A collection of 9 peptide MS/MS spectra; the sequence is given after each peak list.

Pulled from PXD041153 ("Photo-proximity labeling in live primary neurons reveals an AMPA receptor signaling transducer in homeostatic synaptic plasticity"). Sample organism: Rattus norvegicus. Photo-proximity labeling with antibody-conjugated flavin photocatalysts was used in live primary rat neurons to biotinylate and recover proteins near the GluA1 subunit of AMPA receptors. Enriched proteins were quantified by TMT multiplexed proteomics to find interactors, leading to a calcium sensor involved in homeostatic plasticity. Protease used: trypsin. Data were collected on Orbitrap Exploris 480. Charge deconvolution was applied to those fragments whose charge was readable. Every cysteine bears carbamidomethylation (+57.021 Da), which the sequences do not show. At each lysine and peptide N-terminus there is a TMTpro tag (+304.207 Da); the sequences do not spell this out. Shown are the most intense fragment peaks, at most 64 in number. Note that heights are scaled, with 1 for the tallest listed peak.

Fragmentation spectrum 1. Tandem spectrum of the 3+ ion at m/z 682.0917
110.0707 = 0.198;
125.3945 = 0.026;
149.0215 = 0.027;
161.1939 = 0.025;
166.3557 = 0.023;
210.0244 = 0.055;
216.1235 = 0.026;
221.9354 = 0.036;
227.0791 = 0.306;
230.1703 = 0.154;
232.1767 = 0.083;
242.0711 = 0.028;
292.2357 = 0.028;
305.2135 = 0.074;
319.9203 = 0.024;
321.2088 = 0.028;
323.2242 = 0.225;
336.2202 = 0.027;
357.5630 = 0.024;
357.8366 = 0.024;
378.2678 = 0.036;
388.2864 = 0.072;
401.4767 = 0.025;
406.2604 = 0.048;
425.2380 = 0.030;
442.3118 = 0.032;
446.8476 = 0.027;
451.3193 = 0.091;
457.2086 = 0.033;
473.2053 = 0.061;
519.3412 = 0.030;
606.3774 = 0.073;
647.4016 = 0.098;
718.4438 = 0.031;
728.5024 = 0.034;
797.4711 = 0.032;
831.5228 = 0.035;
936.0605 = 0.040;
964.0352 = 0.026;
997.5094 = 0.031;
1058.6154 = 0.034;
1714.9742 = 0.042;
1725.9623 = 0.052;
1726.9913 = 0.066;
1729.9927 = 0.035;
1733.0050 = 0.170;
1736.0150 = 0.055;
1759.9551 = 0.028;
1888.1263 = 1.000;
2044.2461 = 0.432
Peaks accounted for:
ion	m/z
prec	2044.2461
b3	647.4016
y1	451.3193
tag ion	305.2135
b1	406.2604
a1	378.2678
b5	831.5228
y2(2+)	442.3118
b9(2+)	797.4711
b4	718.4438
b2	519.3412
Putative peptide: TLQALSNEKK
Probability: 90%
Formula: C72[13C]21H161N17[15N]6O26
Theoretical neutral mass: 2043.2510 Da
Matched intensity: 22%
Precursor neutral mass: 2043.253 Da
Stretches of unproven order: S6-E8

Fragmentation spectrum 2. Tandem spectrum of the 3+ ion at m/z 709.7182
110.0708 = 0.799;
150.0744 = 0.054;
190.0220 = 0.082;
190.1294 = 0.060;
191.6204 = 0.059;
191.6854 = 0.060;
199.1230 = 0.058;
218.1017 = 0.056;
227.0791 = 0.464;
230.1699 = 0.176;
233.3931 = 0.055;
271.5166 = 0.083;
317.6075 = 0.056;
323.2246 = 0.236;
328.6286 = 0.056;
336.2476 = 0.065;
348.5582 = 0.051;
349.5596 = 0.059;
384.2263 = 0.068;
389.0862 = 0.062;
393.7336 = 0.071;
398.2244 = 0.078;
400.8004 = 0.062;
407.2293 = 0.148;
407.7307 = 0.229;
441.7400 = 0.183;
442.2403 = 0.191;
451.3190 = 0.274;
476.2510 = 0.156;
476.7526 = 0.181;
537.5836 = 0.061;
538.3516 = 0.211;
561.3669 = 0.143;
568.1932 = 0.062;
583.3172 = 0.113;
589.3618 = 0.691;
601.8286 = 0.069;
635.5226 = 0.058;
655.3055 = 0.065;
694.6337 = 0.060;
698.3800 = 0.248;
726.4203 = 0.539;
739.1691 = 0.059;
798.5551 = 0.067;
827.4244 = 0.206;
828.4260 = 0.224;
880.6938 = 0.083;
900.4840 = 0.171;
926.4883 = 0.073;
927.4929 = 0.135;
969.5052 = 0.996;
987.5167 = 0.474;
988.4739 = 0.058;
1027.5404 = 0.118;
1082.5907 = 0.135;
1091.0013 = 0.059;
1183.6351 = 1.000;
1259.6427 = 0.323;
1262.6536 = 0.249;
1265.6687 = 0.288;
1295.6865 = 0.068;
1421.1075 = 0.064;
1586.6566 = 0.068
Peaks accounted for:
ion	m/z
b10-H2O	1183.6351
b8-H2O	969.5052
Imm-H	110.0708
b4	589.3618
b5	726.4203
b8	987.5167
y1	451.3190
y3	698.3800
y2	538.3516
y4	827.4244
b7-H2O(2+) isotope	442.2403
b7-H2O(2+)	441.7400
b7	900.4840
b6(2+)	407.2293
a4	561.3669
b9-H2O	1082.5907
y6	1027.5404
b6-H2O(2+)	398.2244
y5	926.4883
Putative peptide: GGGLHSSSLTVECSK
Probability: 99%
Formula: C77[13C]14H153N21[15N]4O30S
Theoretical neutral mass: 2126.1287 Da
Matched intensity: 58%
Precursor neutral mass: 2126.133 Da
Stretches of unproven order: G1-L4

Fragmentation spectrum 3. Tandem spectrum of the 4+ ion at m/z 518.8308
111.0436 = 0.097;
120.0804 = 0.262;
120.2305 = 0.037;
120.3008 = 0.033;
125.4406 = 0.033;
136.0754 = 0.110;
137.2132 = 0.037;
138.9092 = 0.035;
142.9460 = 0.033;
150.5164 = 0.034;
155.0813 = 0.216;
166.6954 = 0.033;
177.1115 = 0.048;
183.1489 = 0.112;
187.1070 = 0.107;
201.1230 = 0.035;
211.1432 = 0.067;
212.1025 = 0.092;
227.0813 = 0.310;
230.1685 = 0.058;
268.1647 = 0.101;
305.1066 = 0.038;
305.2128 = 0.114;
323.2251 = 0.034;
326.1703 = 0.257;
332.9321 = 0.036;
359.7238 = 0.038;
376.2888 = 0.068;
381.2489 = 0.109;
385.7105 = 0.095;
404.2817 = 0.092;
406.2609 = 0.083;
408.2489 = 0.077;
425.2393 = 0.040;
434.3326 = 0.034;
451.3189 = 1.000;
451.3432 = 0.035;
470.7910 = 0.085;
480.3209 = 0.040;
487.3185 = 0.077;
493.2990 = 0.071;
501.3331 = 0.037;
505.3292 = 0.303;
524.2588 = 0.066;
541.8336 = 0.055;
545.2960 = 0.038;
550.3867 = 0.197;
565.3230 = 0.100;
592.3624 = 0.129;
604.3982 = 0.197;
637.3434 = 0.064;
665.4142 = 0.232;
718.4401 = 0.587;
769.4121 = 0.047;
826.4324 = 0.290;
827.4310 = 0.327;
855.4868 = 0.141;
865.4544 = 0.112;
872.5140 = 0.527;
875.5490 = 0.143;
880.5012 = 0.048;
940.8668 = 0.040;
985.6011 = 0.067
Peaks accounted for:
ion	m/z
y1	451.3189
b4	718.4401
b6	872.5140
b2	505.3292
int. PLD	326.1703
y3	665.4142
int. PG	155.0813
y2	550.3867
b3	604.3982
y5	875.5490
b6-NH3	855.4868
tag ion	305.2128
int. PL-CO	183.1489
int. PGLL	381.2489
int. PGL	268.1647
int. NP	212.1025
b1	404.2817
b2-H2O	487.3185
a1	376.2888
b7	985.6011
int. PL	211.1432
int. VPLD	425.2393
int. TV	201.1230
Putative peptide: VTVNPGLLVPLDVK
Probability: 99%
Formula: C84[13C]14H168N18[15N]4O25
Theoretical neutral mass: 2071.2902 Da
Matched intensity: 59%
Precursor neutral mass: 2071.294 Da
Stretches of unproven order: P5-G6, L8-V9, P10-L11

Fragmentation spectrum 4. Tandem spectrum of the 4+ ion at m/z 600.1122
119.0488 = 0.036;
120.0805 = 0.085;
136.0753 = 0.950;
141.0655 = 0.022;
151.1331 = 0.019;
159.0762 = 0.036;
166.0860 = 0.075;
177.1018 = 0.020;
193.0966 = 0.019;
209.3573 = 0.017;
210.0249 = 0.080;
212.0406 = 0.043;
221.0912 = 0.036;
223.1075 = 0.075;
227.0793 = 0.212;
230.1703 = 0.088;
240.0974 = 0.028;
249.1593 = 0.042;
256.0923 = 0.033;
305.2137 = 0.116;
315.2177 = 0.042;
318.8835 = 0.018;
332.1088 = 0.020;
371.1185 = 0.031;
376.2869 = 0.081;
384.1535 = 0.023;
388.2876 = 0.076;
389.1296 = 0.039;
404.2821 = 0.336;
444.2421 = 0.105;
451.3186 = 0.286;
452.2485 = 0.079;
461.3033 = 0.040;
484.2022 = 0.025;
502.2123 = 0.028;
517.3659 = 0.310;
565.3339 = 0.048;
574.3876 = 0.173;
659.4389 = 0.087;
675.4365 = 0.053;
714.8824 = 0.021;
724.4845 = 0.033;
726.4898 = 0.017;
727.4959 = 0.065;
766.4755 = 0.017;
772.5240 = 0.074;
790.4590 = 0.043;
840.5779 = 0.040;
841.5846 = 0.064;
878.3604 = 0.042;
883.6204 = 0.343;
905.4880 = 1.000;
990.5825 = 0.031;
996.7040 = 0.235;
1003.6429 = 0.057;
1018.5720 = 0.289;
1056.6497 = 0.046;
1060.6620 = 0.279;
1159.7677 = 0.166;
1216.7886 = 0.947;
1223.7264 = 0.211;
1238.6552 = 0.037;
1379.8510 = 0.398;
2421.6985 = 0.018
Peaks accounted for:
ion	m/z
b6	905.4880
Imm-Y	136.0753
y5	1216.7886
y6	1379.8510
y2	883.6204
b1	404.2821
b2	517.3659
b7	1018.5720
y1	451.3186
y3	996.7040
b3	574.3876
y4	1159.7677
tag ion	305.2137
a1	376.2869
b4	675.4365
b5	790.4590
int. GTDD	389.1296
b9	1238.6552
int. YG	221.0912
int. GT	159.0762
a7	990.5825
int. YGY	384.1535
int. GT-H2O	141.0655
int. TDD	332.1088
int. YG-CO	193.0966
int. GYLK	766.4755
Putative peptide: VLGTDDLYGYLKK
Probability: 99%
Formula: C93[13C]21H184N18[15N]6O30
Theoretical neutral mass: 2396.4137 Da
Matched intensity: 71%
Precursor neutral mass: 2396.420 Da
Stretches of unproven order: none

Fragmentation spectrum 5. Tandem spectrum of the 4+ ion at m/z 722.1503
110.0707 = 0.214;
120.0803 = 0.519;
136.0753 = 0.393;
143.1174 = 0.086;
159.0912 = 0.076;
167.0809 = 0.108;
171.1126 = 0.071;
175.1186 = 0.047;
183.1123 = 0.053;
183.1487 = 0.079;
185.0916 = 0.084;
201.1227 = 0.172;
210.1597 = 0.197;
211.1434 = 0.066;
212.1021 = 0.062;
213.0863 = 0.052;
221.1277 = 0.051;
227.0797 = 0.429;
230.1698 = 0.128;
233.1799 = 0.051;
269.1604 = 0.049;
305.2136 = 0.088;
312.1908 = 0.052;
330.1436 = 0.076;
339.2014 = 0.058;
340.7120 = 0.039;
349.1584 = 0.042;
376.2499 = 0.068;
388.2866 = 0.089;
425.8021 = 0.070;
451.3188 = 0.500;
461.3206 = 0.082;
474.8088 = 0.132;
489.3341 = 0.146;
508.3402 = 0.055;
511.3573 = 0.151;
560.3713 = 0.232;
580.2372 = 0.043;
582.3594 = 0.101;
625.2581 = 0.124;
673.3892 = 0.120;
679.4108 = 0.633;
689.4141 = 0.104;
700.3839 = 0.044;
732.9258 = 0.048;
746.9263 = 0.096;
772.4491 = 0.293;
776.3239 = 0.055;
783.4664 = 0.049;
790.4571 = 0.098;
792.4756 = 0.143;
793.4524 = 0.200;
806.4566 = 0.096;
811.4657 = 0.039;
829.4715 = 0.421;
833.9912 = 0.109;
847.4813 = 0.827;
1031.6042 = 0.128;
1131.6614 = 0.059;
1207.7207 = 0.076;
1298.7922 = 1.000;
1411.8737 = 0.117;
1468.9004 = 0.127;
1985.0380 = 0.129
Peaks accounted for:
ion	m/z
b6	847.4813
y3	679.4108
y1	451.3188
b6-H2O	829.4715
Imm-Y	136.0753
b5-H2O	772.4491
b3	560.3713
y4	793.4524
b2	489.3341
b8	1031.6042
int. PSYYN	625.2581
int. PS-H2O	167.0809
b4	689.4141
y2	582.3594
b5	790.4571
tag ion	305.2136
int. GI-CO	143.1174
int. PS	185.0916
int. GI	171.1126
b1	376.2499
int. NP	212.1021
int. PAAV	339.2014
Putative peptide: ALAETGIAVPSYYNPAAVNPMK
Probability: 99%
Formula: C119[13C]14H211N27[15N]4O37S
Theoretical neutral mass: 2884.5654 Da
Matched intensity: 48%
Precursor neutral mass: 2884.572 Da
Stretches of unproven order: I7-A8, V9-V18

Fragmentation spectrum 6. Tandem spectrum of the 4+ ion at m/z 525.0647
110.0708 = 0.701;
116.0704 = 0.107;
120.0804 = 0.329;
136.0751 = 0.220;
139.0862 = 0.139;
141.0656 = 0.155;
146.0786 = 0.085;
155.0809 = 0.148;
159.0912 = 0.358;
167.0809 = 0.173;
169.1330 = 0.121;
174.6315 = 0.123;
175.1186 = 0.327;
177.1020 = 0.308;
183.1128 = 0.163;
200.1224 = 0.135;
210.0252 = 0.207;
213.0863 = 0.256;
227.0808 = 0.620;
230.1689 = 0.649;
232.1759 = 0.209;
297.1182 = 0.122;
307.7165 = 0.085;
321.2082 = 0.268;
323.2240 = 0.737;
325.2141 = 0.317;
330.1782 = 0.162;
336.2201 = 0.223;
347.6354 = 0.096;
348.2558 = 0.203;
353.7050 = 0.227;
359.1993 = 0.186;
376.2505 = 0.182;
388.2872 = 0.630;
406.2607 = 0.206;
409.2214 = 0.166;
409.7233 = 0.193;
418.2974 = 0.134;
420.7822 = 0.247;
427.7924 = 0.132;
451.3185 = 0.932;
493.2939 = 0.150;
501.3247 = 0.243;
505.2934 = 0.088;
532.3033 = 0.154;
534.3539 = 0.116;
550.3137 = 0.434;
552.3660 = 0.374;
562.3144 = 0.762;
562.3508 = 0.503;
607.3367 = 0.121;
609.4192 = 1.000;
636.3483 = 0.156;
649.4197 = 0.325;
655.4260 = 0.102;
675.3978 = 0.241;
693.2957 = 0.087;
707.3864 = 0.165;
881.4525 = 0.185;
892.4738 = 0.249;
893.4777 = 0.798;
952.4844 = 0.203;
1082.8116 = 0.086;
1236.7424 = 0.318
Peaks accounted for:
ion	m/z
y1	451.3185
b3	562.3144
y2	552.3660
y3	649.4197
b6	1236.7424
y3(2+)	325.2141
b4	675.3978
a1	348.2558
b1	376.2505
y2-H2O	534.3539
b2	505.2934
Putative peptide: AEGLEKPDPTK
Probability: 99%
Formula: C75[13C]21H160N16[15N]6O28
Theoretical neutral mass: 2096.2299 Da
Matched intensity: 22%
Precursor neutral mass: 2096.230 Da
Stretches of unproven order: E5-K6, P7-D8

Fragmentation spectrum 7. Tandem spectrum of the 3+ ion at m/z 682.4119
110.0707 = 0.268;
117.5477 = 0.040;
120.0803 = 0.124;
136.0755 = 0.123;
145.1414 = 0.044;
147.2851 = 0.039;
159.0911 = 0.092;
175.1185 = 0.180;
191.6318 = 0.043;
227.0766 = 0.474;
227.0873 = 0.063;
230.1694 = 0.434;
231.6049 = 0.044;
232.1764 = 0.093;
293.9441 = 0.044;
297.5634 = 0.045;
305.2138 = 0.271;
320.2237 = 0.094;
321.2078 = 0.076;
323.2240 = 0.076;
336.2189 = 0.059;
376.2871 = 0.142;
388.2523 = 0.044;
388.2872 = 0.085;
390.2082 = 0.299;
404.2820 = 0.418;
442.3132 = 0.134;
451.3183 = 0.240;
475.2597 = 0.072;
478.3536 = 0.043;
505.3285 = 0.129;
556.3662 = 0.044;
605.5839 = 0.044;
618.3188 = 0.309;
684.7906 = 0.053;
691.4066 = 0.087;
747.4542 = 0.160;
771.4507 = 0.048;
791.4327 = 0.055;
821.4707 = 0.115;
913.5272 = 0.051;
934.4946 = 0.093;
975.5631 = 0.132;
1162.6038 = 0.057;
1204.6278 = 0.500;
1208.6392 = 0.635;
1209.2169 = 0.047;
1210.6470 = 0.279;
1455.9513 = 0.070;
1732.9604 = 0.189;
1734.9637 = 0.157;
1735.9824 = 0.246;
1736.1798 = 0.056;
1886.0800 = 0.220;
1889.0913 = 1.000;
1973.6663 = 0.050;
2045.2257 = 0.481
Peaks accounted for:
ion	m/z
prec	2045.2257
b1	404.2820
tag ion	305.2138
y1	451.3183
a1	376.2871
y2(2+)	442.3132
b2	505.3285
y9(2+)	821.4707
b6	934.4946
Imm-W	159.0911
b3	691.4066
b8	1162.6038
y4(2+)	556.3662
Putative peptide: VTWAGDLDKK
Probability: 99%
Formula: C75[13C]21H156N16[15N]6O25
Theoretical neutral mass: 2044.2139 Da
Matched intensity: 24%
Precursor neutral mass: 2044.214 Da
Stretches of unproven order: A4-D6, L7-D8

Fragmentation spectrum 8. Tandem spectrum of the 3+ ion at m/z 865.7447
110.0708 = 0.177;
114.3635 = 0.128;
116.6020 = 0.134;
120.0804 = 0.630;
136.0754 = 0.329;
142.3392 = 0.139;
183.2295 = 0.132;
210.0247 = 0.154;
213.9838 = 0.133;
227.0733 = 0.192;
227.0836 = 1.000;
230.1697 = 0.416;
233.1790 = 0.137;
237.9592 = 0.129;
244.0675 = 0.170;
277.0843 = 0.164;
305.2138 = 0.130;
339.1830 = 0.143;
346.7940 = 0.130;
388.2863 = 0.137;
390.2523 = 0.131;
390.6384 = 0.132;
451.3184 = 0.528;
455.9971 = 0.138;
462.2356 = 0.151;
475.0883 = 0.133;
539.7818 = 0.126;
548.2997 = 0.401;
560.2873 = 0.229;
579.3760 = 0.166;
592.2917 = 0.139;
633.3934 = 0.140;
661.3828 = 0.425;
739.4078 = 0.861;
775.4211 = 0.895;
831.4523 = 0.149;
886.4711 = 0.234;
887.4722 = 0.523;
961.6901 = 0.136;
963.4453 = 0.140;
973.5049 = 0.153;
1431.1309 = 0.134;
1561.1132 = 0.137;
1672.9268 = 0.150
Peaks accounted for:
ion	m/z
b5	775.4211
y3	739.4078
Imm-F	120.0804
y1	451.3184
b4	661.3828
b3	548.2997
Imm-Y	136.0754
y4	886.4711
y2	579.3760
int. M(ox)E	277.0843
tag ion	305.2138
Putative peptide: EGGLNM(ox)NFM(ox)ESYFCQK
Probability: 90%
Formula: C100[13C]14H173N23[15N]4O35S3
Theoretical neutral mass: 2594.2101 Da
Matched intensity: 43%
Precursor neutral mass: 2594.212 Da
Stretches of unproven order: E1-G3, M6-Y12

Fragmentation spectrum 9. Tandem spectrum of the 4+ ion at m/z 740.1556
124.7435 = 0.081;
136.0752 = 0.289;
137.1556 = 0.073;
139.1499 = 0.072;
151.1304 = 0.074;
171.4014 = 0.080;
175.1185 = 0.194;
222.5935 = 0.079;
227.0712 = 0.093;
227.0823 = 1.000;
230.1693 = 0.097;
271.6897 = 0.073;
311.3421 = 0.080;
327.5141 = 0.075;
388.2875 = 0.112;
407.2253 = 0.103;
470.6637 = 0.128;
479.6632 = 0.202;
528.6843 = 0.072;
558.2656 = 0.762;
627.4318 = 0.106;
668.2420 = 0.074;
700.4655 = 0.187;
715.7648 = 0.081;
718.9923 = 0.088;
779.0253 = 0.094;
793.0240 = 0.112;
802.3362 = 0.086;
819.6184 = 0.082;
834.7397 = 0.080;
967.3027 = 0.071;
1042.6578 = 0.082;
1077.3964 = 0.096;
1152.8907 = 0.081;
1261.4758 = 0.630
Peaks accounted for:
ion	m/z
y4	558.2656
y10	1261.4758
Imm-Y	136.0752
b5(3+)	479.6632
y1	175.1185
int. KPGI	700.4655
y8	1077.3964
b5(2+)	718.9923
y6	802.3362
b6(3+)	528.6843
Putative peptide: KKPGIFIPSCDEDGYYR
Probability: 90%
Formula: C116[13C]21H212N26[15N]6O37S
Theoretical neutral mass: 2956.5939 Da
Matched intensity: 46%
Precursor neutral mass: 2956.593 Da
Stretches of unproven order: K1-I5, P8-S9, C10-D11, E12-D13, G14-Y16